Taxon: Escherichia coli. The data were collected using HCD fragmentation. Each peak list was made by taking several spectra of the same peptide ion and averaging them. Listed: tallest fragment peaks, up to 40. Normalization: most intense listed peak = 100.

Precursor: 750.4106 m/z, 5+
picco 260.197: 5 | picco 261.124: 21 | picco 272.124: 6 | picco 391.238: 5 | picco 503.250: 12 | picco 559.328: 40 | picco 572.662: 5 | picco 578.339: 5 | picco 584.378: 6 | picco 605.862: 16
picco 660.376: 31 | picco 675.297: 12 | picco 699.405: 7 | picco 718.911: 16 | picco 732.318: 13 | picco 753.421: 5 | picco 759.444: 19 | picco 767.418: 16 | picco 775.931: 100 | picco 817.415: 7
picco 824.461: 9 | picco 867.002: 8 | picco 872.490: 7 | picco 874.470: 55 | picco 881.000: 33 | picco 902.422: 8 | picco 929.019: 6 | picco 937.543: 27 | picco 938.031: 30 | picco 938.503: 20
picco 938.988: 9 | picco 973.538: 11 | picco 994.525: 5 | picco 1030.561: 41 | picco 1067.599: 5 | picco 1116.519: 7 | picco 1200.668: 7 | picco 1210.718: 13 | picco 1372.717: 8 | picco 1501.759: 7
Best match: KITLQN[+0.9840]GKLNVPENPIIPYIEGDGIGVDVTPAMLK (prob. 0.95)
Mods: deamidation on N6; Cleavages seen: 20 of 34; Order not fixed by the main ion series: K1-Q5, G7-V11, P12-E13, P18-Y19, G22-D23, G24-I25, P31-A32, L34-K35
What each peak is:
  260.20 y2
  391.24 y3
  559.33 y5
  660.38 y6
  759.44 y7
  874.47 y8
  973.54 y9
  1030.56 y10
  1200.67 y12
  1372.72 y14
  1501.76 y15
  994.53 y19²⁺
  584.38 b5
  699.41 b6
  1210.72 b11
  605.86 b11²⁺
  718.91 b13²⁺
  775.93 b14²⁺
  824.46 b15²⁺
  881.00 b16²⁺
  937.54 b17²⁺
  1067.60 b19²⁺
  767.42 b14-NH3²⁺
  872.49 b16-NH3²⁺
  261.12 internal-PY
  272.12 internal-GVD
  503.25 internal-PYIE
  675.30 internal-PYIEGD
  938.03 b17²⁺ isotope